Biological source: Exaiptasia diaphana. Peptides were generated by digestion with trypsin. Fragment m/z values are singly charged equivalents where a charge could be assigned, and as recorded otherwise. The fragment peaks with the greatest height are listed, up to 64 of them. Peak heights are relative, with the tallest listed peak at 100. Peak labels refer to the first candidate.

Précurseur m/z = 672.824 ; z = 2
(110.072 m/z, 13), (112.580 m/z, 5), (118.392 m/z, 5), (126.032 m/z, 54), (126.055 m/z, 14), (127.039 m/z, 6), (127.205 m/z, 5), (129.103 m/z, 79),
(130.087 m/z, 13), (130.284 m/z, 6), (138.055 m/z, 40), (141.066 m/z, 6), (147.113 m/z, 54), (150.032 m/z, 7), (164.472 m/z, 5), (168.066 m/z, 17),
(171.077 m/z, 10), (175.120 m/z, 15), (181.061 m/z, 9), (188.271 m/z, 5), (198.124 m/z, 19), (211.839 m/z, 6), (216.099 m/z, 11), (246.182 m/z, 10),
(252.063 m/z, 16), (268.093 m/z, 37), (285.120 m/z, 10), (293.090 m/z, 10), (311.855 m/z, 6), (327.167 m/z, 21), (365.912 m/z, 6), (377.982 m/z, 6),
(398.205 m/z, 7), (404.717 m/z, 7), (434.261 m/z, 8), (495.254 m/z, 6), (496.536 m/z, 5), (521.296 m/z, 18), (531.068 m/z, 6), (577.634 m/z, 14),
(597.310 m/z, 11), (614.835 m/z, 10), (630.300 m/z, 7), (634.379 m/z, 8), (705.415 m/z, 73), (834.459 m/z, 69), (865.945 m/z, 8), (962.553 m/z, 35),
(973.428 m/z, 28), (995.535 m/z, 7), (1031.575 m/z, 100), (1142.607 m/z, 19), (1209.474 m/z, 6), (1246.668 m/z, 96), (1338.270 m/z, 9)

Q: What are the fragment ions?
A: y1 at 147.113; y2 at 246.182; y4 at 434.261; y5 at 521.296; y6 at 634.379; y7 at 705.415; y8 at 834.459; y9 at 962.553; b2 at 216.099; y1-H2O at 129.103; y1-NH3 at 130.087; y10-H3PO4 at 1031.575; b3-H3PO4 at 285.120

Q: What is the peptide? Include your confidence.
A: SQS(ph)KEALSSTVK
Probability correct: 90%
Alternative assignments: S(ph)QSKEALSSTVK (5%)

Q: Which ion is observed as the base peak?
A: Ion y10-H3PO4 is the peak at m/z 1031.575: the last 10 residues (SKEALSSTVK), charge 1+ after loss of phosphoric acid.

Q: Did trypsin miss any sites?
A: Missed cleavage count: 1; located after K4.